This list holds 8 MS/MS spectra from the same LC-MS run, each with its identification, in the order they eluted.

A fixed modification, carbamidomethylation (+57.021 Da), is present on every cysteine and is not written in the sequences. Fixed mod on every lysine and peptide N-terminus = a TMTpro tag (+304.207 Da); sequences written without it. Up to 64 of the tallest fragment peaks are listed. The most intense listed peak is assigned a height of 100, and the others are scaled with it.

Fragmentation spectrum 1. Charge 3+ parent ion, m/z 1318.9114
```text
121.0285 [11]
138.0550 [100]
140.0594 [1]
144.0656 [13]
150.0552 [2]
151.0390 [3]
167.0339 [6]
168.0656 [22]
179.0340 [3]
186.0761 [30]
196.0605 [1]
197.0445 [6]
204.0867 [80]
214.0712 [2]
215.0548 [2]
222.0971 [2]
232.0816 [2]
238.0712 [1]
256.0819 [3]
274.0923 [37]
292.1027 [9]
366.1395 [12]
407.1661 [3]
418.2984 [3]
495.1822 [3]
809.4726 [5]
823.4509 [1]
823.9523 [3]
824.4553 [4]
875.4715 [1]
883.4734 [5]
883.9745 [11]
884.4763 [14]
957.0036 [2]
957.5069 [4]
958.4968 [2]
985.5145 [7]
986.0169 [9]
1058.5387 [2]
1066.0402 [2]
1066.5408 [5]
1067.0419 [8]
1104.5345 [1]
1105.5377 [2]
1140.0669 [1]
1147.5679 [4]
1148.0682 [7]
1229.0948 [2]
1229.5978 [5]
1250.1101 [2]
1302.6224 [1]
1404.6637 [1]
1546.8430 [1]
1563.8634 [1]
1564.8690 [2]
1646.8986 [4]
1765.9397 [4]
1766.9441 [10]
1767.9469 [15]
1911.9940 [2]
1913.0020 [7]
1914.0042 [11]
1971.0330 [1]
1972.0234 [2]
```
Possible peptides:
  LYLDHNN(HexNAc5Hex4Fuc1NeuAc2)LTR 90%
Mods: an N-glycan of composition HexNAc5Hex4Fuc1NeuAc2 on N7
Monoisotopic mass: 3953.7106 Da
Bond coverage: 2 of 9
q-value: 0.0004
Observed mass: 3953.712 Da
Labelled peaks: b1+ 418.2984, b4+ 809.4726, oxonium HexNAc fragment 138.0550, oxonium HexNAc fragment 144.0656, oxonium HexNAc-2H2O 168.0656, oxonium HexNAc-H2O 186.0761, oxonium HexNAc 204.0867, oxonium NeuAc-H2O 274.0923, oxonium NeuAc 292.1027, oxonium HexHexNAc 366.1395, Y1++ 883.4734, Y3++ 1066.0402, Y1+ 1765.9397, Y1+Fuc+ 1911.9940

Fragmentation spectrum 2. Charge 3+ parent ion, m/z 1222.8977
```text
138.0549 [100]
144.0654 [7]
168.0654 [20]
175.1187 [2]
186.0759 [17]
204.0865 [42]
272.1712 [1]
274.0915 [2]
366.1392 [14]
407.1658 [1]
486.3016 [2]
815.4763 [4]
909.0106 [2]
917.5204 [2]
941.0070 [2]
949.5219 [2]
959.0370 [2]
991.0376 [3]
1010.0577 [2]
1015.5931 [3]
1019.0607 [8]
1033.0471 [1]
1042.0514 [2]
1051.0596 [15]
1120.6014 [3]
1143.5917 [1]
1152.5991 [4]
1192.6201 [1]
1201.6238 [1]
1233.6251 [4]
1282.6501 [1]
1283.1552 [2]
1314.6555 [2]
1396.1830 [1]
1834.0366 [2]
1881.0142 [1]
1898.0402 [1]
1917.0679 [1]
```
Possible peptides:
  M(ox)IENGSLSFLPTLR with an N-glycan of about 1769 Da, composition not settled 90%
Observed mass: 3665.671 Da
Labelled peaks: y1+ 175.1187, y4+ 486.3016, b8+ 1152.5991, y7-H2O+ 815.4763, y9-H2O+ 1015.5931, b9-NH3+ 1282.6501, oxonium HexNAc fragment 138.0549, oxonium HexNAc fragment 144.0654, oxonium HexNAc-2H2O 168.0654, oxonium HexNAc-H2O 186.0759, oxonium HexNAc 204.0865, oxonium HexHexNAc 366.1392, Y0++ 949.5219, Y1++ 1051.0596, Y3++ 1233.6251, Y4++ 1314.6555, Y0+ 1898.0402

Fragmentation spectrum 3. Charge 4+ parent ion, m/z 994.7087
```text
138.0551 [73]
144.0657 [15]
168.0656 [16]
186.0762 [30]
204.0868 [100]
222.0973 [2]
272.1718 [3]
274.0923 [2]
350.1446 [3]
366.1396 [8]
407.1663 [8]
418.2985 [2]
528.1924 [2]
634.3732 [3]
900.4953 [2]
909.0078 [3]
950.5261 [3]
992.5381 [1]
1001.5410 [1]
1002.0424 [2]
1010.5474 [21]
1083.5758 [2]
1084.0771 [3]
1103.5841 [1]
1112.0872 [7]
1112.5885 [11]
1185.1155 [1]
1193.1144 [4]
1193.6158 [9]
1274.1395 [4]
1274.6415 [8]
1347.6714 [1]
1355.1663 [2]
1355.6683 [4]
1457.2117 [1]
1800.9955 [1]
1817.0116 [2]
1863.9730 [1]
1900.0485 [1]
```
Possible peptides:
  ITDIENGSLANIPR carrying about 2159 Da of N-glycan of unsettled composition 90%
Observed mass: 3974.806 Da
Labelled peaks: y2+ 272.1718, b1+ 418.2985, b3+ 634.3732, oxonium HexNAc fragment 138.0551, oxonium HexNAc fragment 144.0657, oxonium HexNAc-2H2O 168.0656, oxonium HexNAc-H2O 186.0762, oxonium HexNAc 204.0868, oxonium HexHexNAc 366.1396, oxonium Hex2HexNAc 528.1924, Y0++ 909.0078, Y1++ 1010.5474, Y1+Fuc++ 1083.5758, Y2++ 1112.0872, Y2+Fuc++ 1185.1155, Y3++ 1193.1144, Y4++ 1274.1395, Y5++ 1355.1663, Y0+ 1817.0116, Y1+Fuc++ isotope 1084.0771, Y2++ isotope 1112.5885, Y3++ isotope 1193.6158, Y4++ isotope 1274.6415, Y5++ isotope 1355.6683

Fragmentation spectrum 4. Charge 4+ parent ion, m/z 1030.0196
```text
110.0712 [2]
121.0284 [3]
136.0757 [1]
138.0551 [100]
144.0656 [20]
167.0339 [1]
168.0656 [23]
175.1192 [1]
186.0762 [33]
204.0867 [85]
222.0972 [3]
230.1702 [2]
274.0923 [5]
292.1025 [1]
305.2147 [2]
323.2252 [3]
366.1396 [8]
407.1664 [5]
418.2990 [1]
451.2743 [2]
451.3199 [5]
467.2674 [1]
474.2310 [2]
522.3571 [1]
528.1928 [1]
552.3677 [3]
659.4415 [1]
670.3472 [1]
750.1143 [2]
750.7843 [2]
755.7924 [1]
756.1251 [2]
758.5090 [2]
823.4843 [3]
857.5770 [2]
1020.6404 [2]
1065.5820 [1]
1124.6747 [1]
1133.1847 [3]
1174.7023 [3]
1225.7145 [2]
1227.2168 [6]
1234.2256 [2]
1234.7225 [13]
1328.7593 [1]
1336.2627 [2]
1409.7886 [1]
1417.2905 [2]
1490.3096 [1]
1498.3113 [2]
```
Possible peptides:
  LLQVVYLHSNNITK with an N-glycan of about 1867 Da, composition not settled 90%
Observed mass: 4116.049 Da
Labelled peaks: y1+ 451.3199, y2+ 552.3677, b1+ 418.2990, b3+ 659.4415, b4+ 758.5090, b5+ 857.5770, b6+ 1020.6404, oxonium HexNAc fragment 138.0551, oxonium HexNAc fragment 144.0656, oxonium HexNAc-2H2O 168.0656, oxonium HexNAc-H2O 186.0762, oxonium HexNAc 204.0867, oxonium HexHexNAc 366.1396, oxonium Hex2HexNAc 528.1928, Y0+++ 750.7843, Y1++ 1227.2168, Y2++ 1328.7593, Y3++ 1409.7886, H immonium 110.0712, Y immonium 136.0757, tag ion 305.2147

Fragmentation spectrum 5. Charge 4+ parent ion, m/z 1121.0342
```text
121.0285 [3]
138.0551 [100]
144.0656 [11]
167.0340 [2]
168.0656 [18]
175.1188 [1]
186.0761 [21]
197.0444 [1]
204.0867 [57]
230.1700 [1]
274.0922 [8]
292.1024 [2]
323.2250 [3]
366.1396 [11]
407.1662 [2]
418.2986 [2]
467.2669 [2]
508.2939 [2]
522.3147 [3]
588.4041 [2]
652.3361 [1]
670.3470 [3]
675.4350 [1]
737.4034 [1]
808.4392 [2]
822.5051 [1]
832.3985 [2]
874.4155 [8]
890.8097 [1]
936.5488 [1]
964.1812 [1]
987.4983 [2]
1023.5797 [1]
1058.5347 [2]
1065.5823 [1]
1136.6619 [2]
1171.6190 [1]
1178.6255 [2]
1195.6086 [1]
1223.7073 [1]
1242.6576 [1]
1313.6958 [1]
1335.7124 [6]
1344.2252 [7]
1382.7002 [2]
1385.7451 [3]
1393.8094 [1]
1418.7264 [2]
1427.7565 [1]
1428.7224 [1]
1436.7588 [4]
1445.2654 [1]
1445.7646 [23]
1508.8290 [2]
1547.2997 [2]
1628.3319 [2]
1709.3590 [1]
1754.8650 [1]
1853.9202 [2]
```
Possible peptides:
  LGLSFNSISAVDN(HexNAc5Hex3NeuAc1)GSLANTPHLR isolated at M+1 90%
Mods: an N-glycan of composition HexNAc5Hex3NeuAc1 on N13
Monoisotopic mass: 4479.0871 Da
Bond coverage: 14 of 22
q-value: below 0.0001
Observed mass: 4480.108 Da (M+1 peak)
Labelled peaks: y1+ 175.1188, y4+ 522.3147, y6+ 737.4034, y7+ 808.4392, y10+ 1065.5823, b1+ 418.2986, b3+ 588.4041, b4+ 675.4350, b5+ 822.5051, b6+ 936.5488, b7+ 1023.5797, b8+ 1136.6619, b11+ 1393.8094, b12+ 1508.8290, oxonium HexNAc fragment 138.0551, oxonium HexNAc fragment 144.0656, oxonium HexNAc-2H2O 168.0656, oxonium HexNAc-H2O 186.0761, oxonium HexNAc 204.0867, oxonium NeuAc-H2O 274.0922, oxonium NeuAc 292.1024, oxonium HexHexNAc 366.1396, Y1+++ 964.1812, Y0++ 1344.2252, Y1++ 1445.7646, Y2++ 1547.2997, Y3++ 1628.3319, Y4++ 1709.3590

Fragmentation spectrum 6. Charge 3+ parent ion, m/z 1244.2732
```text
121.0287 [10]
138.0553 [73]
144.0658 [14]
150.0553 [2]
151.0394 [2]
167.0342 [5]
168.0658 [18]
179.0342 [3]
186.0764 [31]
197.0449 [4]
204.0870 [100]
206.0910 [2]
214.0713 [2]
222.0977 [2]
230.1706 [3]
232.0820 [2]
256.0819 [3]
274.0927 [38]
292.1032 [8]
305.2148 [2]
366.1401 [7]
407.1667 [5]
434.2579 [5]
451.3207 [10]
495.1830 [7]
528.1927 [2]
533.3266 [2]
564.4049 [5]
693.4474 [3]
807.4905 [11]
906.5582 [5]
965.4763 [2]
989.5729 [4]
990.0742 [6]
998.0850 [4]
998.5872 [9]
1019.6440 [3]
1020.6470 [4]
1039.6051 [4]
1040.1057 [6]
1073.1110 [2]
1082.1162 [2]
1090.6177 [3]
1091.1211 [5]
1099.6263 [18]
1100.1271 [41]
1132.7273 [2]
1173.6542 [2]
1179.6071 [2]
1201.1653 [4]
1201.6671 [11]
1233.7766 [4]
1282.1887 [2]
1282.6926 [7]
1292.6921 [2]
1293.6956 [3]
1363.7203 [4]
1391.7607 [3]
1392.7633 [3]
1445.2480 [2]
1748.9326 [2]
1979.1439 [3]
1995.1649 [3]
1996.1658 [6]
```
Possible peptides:
  EVN(HexNAc4Hex3Fuc1NeuAc1)DTLLVNELK 90%
Mods: an N-glycan of composition HexNAc4Hex3Fuc1NeuAc1 on N3
Monoisotopic mass: 3729.7838 Da
Bond coverage: 10 of 11
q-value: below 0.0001
Observed mass: 3729.798 Da
Labelled peaks: y1+ 451.3207, y2+ 564.4049, y3+ 693.4474, y4+ 807.4905, y5+ 906.5582, y6+ 1019.6440, y7+ 1132.7273, y8+ 1233.7766, b1+ 434.2579, b2+ 533.3266, oxonium HexNAc fragment 138.0553, oxonium HexNAc fragment 144.0658, oxonium HexNAc-2H2O 168.0658, oxonium HexNAc-H2O 186.0764, oxonium HexNAc 204.0870, oxonium NeuAc-H2O 274.0927, oxonium NeuAc 292.1032, oxonium HexHexNAc 366.1401, oxonium Hex2HexNAc 528.1927, Y0++ 998.0850, Y1++ 1099.6263, Y2++ 1201.1653, Y3++ 1282.1887, Y0+ 1995.1649, tag ion 305.2148, Y0++ isotope 998.5872, y6+ isotope 1020.6470, Y1++ isotope 1100.1271, Y2++ isotope 1201.6671, Y0+ isotope 1996.1658

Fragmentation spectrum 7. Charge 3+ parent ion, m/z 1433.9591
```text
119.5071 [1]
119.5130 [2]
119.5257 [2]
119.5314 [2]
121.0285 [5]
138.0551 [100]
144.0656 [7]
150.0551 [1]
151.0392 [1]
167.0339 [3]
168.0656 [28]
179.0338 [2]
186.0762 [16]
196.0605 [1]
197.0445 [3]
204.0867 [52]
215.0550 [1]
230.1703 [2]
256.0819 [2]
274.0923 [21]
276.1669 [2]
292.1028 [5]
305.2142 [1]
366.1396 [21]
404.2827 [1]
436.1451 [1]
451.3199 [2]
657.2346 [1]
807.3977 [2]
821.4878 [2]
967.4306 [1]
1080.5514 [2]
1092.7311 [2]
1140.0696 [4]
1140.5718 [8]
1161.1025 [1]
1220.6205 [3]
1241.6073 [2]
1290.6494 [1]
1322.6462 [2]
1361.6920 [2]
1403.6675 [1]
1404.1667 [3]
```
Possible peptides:
  VCQDCPLLAPLNDTR, glycosylated (about 2223 Da of glycan, composition uncertain), taking the precursor as the M+1 isotope peak 90%
Observed mass: 4298.855 Da
Labelled peaks: y2+ 276.1669, b1+ 404.2827, b4+ 807.3977, b5+ 967.4306, b8+ 1290.6494, b9+ 1361.6920, oxonium HexNAc fragment 138.0551, oxonium HexNAc fragment 144.0656, oxonium HexNAc-2H2O 168.0656, oxonium HexNAc-H2O 186.0762, oxonium HexNAc 204.0867, oxonium HexHexNAc 366.1396, Y1++ 1140.0696, Y2++ 1241.6073, Y3++ 1322.6462, Y4++ 1403.6675, tag ion 305.2142, Y1++ isotope 1140.5718, Y4++ isotope 1404.1667

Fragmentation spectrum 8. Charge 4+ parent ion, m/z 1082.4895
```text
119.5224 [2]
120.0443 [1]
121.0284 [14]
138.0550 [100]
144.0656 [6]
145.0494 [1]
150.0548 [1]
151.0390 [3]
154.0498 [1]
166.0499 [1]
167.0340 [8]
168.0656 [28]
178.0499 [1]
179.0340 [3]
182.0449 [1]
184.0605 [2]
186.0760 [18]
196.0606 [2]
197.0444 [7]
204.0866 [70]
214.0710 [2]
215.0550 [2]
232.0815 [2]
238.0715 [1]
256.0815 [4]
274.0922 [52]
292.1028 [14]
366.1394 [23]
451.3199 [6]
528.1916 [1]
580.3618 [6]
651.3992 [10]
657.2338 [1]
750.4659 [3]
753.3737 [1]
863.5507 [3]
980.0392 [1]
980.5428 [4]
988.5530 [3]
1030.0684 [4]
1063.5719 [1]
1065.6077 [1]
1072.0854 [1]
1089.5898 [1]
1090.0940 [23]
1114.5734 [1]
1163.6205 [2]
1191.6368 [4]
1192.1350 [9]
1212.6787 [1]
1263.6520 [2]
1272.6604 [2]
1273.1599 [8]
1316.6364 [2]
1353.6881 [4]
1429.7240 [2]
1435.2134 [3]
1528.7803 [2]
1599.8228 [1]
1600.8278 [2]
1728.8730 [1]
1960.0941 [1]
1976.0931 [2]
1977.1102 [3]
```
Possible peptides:
  NMTLFSDLVAEK with an N-glycan of about 2351 Da, composition not settled 90%
Observed mass: 4325.929 Da
Labelled peaks: y1+ 451.3199, y2+ 580.3618, y3+ 651.3992, y4+ 750.4659, y5+ 863.5507, y7+ 1065.6077, y8+ 1212.6787, oxonium HexNAc fragment 138.0550, oxonium HexNAc fragment 144.0656, oxonium HexNAc-2H2O 168.0656, oxonium HexNAc-H2O 186.0760, oxonium HexNAc 204.0866, oxonium HexHexNAc 366.1394, oxonium Hex2HexNAc 528.1916, Y0++ 988.5530, Y1++ 1090.0940, Y2++ 1191.6368, Y3++ 1272.6604, Y4++ 1353.6881, Y0+ 1976.0931, Y2++ isotope 1192.1350, Y0+ isotope 1977.1102

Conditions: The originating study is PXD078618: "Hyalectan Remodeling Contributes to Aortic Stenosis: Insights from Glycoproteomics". Species: Homo sapiens. Glycoproteomic profiling of human aortic valve leaflets to study extracellular matrix and proteoglycan (hyalectan) remodeling in calcific aortic valve disease. Control valves from transplant donors were compared with noncalcified and calcified regions of diseased valves, multiplexed by TMTpro labelling with a pooled reference channel. Sample details: material: aortic valve leaflet; extract: guanidine HCl extract, glycopeptide enriched (HILIC-Z); multiplexed groups: control valve, noncalcified and calcified regions of diseased valve, pooled reference. The digesting enzyme was trypsin. The measurements used Orbitrap Ascend as the mass spectrometer and HCD for fragmentation.